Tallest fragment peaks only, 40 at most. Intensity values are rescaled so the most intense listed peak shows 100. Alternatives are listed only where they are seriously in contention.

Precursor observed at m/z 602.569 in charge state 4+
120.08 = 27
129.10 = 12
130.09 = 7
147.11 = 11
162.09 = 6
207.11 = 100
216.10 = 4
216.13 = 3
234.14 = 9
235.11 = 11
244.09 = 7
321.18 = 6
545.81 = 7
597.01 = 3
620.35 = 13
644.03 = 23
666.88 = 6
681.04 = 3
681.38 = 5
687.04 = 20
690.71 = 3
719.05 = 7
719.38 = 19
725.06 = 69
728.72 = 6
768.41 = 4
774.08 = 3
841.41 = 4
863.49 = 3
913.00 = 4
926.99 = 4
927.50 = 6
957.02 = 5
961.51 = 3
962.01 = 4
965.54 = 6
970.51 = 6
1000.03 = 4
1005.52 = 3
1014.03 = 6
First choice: SFNEAALRADLENIARTTLSSK - almost certain, 99%
PTMs: none
Intensity explained: 78%
Backbone bonds with an ion: 11 of 21
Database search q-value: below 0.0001
Protein's organism: Trichoplusia ni
Precursor neutral mass: 2406.247 Da
Stretches of unproven order: A6-D10, L11-E12, N13-I14, A15-L19
Explained peaks: 147.11 is y1; 234.14 is y2; 321.18 is y3; 863.49 is y8; 545.81 is y10++; 666.88 is y12++; 620.35 is y17+++; 965.54 is y18++; 644.03 is y18+++; 687.04 is y19+++; 725.06 is y20+++; 774.08 is y21+++; 235.11 is b2; 129.10 is y1-H2O; 130.09 is y1-NH3; 216.13 is y2-H2O; 957.02 is y18-NH3++; 207.11 is a2; 216.10 is internal NE-CO; 244.09 is internal NE; 120.08 is immonium F

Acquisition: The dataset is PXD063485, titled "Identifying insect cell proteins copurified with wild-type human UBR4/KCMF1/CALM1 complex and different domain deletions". Source organism: Trichoplusia ni. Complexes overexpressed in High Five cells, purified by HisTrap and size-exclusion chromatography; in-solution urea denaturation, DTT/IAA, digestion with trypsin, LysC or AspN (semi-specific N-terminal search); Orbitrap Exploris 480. Recorded for this sample: strain: High Five cells; material: purified recombinant human UBR4/KCMF1/CALM1 complex with copurified insect proteins; extract: HisTrap affinity and size-exclusion purification. The proteins underwent trypsin digestion. Precursors were fragmented using HCD; instrument: Orbitrap Exploris 480.